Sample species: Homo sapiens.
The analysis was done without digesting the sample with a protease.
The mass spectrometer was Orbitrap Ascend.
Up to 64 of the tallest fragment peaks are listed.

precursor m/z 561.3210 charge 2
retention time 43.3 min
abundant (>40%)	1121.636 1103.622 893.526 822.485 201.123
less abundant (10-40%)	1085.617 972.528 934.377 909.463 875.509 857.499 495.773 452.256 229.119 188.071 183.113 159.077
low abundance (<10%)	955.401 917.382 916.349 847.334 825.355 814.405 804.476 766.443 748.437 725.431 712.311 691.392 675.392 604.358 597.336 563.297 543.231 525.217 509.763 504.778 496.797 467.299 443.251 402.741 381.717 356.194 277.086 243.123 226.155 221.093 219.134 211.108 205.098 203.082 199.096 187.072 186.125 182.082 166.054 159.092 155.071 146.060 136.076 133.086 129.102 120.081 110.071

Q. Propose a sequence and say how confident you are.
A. EVAPKQLHSL (prob. 99%)

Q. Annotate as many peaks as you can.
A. y2 219.13, y3 356.19, y5 597.34, y6 725.43, y7 822.49, y8 893.53, y9^2+ 496.80, b2 229.12, b7 766.44, b8^2+ 452.26, b9^2+ 495.77, y7-H2O 804.48, y7-H2O^2+ 402.74, y8-H2O 875.51, b2-H2O 211.11, b7-H2O 748.44, b8-H2O^2+ 443.25, b9-H2O 972.53, a2 201.12, parent 1121.64, internal PK 226.16, internal PKQL 467.30, internal PKQLH 604.36, internal PKQLHS 691.39, imm. H 110.07

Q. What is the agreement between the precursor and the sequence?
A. Compared with the calculated m/z (561.3193), the error amounts to +3.0 ppm.

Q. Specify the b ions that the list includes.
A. b2, b7, b8 and b9.